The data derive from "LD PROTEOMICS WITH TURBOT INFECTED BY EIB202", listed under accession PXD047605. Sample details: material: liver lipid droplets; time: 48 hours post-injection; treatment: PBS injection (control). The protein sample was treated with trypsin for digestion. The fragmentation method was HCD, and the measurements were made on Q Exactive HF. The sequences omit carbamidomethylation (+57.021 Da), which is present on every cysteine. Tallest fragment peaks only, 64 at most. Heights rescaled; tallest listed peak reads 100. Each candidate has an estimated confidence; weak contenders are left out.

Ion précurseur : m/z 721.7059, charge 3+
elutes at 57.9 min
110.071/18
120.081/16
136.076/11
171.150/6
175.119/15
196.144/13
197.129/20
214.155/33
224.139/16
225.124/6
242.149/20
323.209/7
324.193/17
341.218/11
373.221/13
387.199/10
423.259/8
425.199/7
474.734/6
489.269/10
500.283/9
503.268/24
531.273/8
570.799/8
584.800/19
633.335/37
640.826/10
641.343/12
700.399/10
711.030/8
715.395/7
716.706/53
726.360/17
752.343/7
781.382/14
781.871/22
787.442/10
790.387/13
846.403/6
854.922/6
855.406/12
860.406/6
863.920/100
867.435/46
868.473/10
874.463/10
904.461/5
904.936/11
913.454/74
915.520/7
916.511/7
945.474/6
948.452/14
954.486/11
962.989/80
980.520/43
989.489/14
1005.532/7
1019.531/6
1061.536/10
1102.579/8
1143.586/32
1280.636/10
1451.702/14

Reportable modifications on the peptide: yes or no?
No modification to report.

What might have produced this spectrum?
SFHGPPEPVLLDSSSILPDR (99%)

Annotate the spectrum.
* 110.071 = imm H
* 120.081 = imm F
* 175.119 = y(1)
* 387.199 = y(3)
* 425.199 = b(8)++
* 474.734 = b(9)++
* 500.283 = y(4)
* 531.273 = b(10)++
* 700.399 = y(6)
* 752.343 = b(7)
* 787.442 = y(7)
* 874.463 = y(8)
* 948.452 = b(9)
* 989.489 = y(9)
* 1061.536 = b(10)
* 1102.579 = y(10)

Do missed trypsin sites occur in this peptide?
Zero missed sites.

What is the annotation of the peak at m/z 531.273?
The annotation at m/z 531.273 is b(10)++, which stands for the first 10 residues (SFHGPPEPVL), charge 2+.

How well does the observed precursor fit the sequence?
The m/z calculates to 721.7075, so the error is -2.3 ppm.